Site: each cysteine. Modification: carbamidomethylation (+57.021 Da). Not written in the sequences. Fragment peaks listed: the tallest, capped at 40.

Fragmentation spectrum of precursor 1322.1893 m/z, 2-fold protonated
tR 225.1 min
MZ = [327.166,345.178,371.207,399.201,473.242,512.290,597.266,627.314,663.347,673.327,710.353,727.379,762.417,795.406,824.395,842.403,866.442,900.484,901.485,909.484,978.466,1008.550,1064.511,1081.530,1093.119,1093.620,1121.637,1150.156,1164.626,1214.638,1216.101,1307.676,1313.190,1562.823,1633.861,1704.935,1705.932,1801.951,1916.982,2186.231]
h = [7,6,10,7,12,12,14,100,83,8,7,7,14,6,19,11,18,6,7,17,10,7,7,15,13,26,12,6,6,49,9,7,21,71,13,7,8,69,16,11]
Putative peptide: QSPGPFLDPAAPGTADLVFVPYVER (90%)
Modified residues: none
Formula: C123H183N29O36
Calculated monoisotopic mass: 2642.3381 Da
Error: +9.8 ppm
Cleavages seen: 10 of 24
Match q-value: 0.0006
Order not fixed by the main ion series: Q1-S2, P3-L7, P9-A10, P12-D16, P21-R25
Marked peaks: y5 at 663.347; y6 at 762.417; y7 at 909.484; y8 at 1008.550; y9 at 1121.637; y14 at 1562.823; y15 at 1633.861; y17 at 1801.951; y17++ at 901.485; y18 at 1916.982; y23++ at 1214.638; b7 at 727.379; b8 at 842.403; b11 at 1081.530; b6-NH3 at 597.266; b7-NH3 at 710.353; b8-H2O at 824.395; b11-NH3 at 1064.511; precursor-H2O++ at 1313.190; int APGT at 327.166; int PGPF at 399.201; int PFLD at 473.242; int PGPFL at 512.290; int PGPFLD at 627.314

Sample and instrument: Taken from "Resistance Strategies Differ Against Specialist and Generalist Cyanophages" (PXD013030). Sample details: organism: Synechococcus; treatment: cyanophage infection. Protein cleavage by trypsin. Data were collected with HCD fragmentation on Q Exactive.